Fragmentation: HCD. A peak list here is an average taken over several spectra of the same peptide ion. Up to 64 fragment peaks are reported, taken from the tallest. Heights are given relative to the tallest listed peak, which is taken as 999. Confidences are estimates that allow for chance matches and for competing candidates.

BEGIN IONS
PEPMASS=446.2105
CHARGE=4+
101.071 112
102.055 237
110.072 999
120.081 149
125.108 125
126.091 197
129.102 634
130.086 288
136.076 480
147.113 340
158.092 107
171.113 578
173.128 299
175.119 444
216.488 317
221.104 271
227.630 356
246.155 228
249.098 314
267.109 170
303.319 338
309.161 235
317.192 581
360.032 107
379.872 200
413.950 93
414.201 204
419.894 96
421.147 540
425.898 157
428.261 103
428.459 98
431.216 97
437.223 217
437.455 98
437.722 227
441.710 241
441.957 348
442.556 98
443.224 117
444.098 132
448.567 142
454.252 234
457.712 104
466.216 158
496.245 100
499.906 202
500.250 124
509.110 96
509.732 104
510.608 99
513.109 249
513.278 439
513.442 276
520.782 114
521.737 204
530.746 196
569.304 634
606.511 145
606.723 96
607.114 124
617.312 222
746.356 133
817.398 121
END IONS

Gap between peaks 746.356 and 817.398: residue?
The separation is 71.042, consistent with alanine (A) at residue mass 71.037.

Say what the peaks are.
- 175.119: y1 +R
- 246.155: y2 +A
- 317.192: y3 +A
- 454.252: y4 +H
- 227.630: y4²⁺
- 617.312: y5 +Y
- 309.161: y5²⁺
- 746.356: y6 +E
- 817.398: y7 +A
- 466.216: y8²⁺ +N
- 530.746: y9²⁺ +E
- 448.567: y11³⁺ +LK[Acetyl]
- 413.950: y14⁴⁺ +HGD
- 267.109: b2 +EH
- 158.092: y1-NH3
- 437.223: y4-NH3
- 457.712: y8-NH3²⁺
- 521.737: y9-H2O²⁺
- 249.098: b2-H2O
- 421.147: b4-H2O
- 509.732: b9-H2O²⁺
- 102.055: a1
- 441.710: precursor-H2O⁴⁺
- 441.957: precursor-NH3⁴⁺
- 414.201: int K[Acetyl]EN
- 110.072: imm H
- 126.091: imm K(ac)-NH3
- 136.076: imm Y

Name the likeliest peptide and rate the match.
EHGDLK[Acetyl]ENAEYHAAR
ID confidence: good, 90%
Other contenders: [Acetyl]-EHGDLKENAEYHAAR (speculative, 5%)
The peaks do not settle the modification site.